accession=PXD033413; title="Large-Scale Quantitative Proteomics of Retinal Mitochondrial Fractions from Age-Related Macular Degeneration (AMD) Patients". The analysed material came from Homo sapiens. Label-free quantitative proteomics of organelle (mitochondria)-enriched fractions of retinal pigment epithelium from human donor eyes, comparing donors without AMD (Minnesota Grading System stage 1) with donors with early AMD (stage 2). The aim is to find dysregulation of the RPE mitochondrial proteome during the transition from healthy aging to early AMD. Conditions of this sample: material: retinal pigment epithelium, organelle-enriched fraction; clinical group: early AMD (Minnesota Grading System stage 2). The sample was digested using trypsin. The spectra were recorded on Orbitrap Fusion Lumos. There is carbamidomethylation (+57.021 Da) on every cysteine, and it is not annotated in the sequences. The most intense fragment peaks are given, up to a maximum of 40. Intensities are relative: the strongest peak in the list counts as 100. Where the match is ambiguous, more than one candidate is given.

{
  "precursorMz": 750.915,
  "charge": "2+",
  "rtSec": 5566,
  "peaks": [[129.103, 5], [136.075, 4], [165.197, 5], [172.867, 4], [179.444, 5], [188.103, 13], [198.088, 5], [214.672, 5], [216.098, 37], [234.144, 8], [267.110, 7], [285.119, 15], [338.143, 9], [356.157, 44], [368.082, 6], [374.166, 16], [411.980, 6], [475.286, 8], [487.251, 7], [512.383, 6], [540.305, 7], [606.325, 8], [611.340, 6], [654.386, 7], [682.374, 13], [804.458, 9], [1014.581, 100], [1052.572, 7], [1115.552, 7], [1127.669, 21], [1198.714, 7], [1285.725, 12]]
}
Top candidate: NTSALPISEIAAVSK, probability 99%
Theoretical neutral mass: 1499.8195 Da
Matched intensity: 74%
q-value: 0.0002
Protein match: Trifunctional enzyme subunit alpha, mitochondrial (HADHA, P40939)
Location: 475-489
What each peak is: 129.10 y1-H2O+, 188.10 a2+, 198.09 b2-H2O+, 216.10 b2+, 234.14 y2+, 285.12 b3-H2O+, 356.16 b4-H2O+, 374.17 b4+, 475.29 y5+, 487.25 b5+, 540.31 int(PISEI), 611.34 int(PISEIA), 1014.58 y10+, 1127.67 y11+, 1198.71 y12+, 1285.73 y13+